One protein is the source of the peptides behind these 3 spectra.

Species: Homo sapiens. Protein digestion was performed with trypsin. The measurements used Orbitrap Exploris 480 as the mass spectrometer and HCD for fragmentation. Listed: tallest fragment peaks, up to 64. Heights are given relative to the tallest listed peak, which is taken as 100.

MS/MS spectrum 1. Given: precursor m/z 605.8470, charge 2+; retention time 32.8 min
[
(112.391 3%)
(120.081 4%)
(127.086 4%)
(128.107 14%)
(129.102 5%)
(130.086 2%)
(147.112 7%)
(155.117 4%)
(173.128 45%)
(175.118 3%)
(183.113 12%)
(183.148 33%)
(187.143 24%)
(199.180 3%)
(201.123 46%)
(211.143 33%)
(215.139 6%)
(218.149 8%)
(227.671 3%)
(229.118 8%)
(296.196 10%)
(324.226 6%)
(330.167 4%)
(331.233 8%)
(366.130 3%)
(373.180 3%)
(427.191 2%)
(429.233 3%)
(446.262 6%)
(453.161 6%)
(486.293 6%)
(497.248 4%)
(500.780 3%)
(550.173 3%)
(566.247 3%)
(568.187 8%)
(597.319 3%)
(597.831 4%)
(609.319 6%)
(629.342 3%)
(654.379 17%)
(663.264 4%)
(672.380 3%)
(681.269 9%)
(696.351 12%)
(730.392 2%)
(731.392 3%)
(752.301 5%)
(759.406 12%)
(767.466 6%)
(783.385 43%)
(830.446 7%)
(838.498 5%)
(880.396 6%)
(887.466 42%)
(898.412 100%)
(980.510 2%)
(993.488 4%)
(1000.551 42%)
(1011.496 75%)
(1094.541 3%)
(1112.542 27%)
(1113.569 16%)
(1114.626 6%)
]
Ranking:
1. PLLGASNQALAR	0.99
Peak annotations: 1000.55 [y10]; 887.47 [y9]; 183.15 [a2]; 211.14 [b2]; 759.41 [y7]; 830.45 [y8]; 324.23 [b3]; 672.38 [y6]; 500.78 [y10++]; 175.12 [y1]

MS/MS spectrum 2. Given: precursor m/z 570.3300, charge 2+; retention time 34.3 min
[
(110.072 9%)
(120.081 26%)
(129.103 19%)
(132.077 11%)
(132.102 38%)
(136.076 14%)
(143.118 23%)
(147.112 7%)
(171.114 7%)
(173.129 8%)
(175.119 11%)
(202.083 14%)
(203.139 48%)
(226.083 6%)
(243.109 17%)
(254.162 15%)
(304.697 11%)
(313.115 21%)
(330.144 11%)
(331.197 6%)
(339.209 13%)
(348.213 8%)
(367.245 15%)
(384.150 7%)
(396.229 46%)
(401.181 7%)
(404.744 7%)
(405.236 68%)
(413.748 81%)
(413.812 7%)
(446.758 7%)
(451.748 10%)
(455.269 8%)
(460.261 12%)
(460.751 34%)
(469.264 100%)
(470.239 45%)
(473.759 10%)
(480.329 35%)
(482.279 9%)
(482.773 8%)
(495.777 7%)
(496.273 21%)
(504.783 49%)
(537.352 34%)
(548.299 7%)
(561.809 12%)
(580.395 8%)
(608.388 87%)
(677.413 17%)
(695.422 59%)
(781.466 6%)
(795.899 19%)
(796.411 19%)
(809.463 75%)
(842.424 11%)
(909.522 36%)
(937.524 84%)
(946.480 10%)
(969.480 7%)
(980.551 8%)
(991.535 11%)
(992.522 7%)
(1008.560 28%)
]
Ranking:
1. RPLLGASNQAL	0.99
Peak annotations: 469.26 [b9++]; 608.39 [b6]; 937.52 [b9]; 809.46 [b8]; 405.24 [b8++]; 695.42 [b7]; 504.78 [b10++]; 203.14 [y2]; 396.23 [b8-H2O++]; 132.10 [y1]; 909.52 [a9]; 480.33 [b4]; 460.75 [b9-NH3++]; 537.35 [b5]; 1008.56 [b10]; 143.12 [int(LG-CO)]; 496.27 [b10-NH3++]; 677.41 [b7-H2O]; 243.11 [int(NQ)]; 254.16 [b2]; 367.25 [b3]; 202.08 [int(SN)]; 339.21 [b7-H2O++]; 460.26 [b9-H2O++]; 330.14 [int(SNQ)]; 304.70 [b6++]; 991.54 [b10-NH3]; 580.40 [a6]; 348.21 [b7++]; 495.78 [b10-H2O++]; 171.11 [int(LG)]; 401.18 [int(ASNQ)]; 781.47 [a8]; 331.20 [y3]

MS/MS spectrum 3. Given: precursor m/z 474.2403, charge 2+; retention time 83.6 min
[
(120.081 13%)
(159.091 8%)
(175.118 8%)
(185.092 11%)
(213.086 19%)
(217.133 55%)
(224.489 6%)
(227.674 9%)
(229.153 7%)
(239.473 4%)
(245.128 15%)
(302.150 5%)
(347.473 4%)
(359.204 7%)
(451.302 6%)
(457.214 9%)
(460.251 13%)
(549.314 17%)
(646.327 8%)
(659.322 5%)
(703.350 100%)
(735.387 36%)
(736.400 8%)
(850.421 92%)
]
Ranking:
1. PFGWTPSR	0.99
Peak annotations: 703.35 [y6]; 850.42 [y7]; 217.13 [a2]; 245.13 [b2]; 120.08 [Imm-F]; 460.25 [y4]; 185.09 [int(PS)]; 646.33 [y5]; 159.09 [Imm-W]; 175.12 [y1]; 359.20 [y3]; 302.15 [b3]

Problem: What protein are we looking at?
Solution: Eosinophil peroxidase (EPX, P11678).

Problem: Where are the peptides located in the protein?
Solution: RPLLGASNQAL (157-167), PLLGASNQALAR (158-169), PFGWTPSR (182-189).

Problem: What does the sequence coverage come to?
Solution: Of 715 residues, they cover 21 (3%).